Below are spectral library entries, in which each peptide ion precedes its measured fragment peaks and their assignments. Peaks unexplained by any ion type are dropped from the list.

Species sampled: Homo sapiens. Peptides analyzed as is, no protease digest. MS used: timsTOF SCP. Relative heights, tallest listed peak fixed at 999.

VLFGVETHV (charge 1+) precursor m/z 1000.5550
255.147 412 <y2>
256.146 110 <y2 isotope>
261.157 127 <int. LF>
304.171 247 <int. FGV>
356.195 768 <y3>
389.255 218 <a4>
417.251 551 <b4>
433.210 75 <int. FGVE>
467.226 177 <y4-H2O>
485.238 948 <y4>
488.324 359 <a5>
516.318 208 <b5>
617.369 219 <a6>
623.317 145 <y6-H2O>
641.333 540 <y6>
645.363 418 <b6>
718.416 204 <a7>
728.395 511 <b7-H2O>
746.401 442 <b7>
788.395 999 <y7>
855.480 338 <a8>
865.457 407 <b8-H2O>
883.470 395 <b8>
901.479 666 <y8>
982.542 390 <precursor-H2O>
Confidence: 99%

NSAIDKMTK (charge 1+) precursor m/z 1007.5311
386.212 296 <b4>
428.254 160 <int. AIDK>
476.218 176 <int. DKMT>
507.295 999 <y4>
622.326 276 <y5>
732.372 267 <a7>
742.366 519 <b7-H2O>
760.372 882 <b7>
861.443 179 <b8>
990.505 869 <precursor-NH3>
Confidence: 98%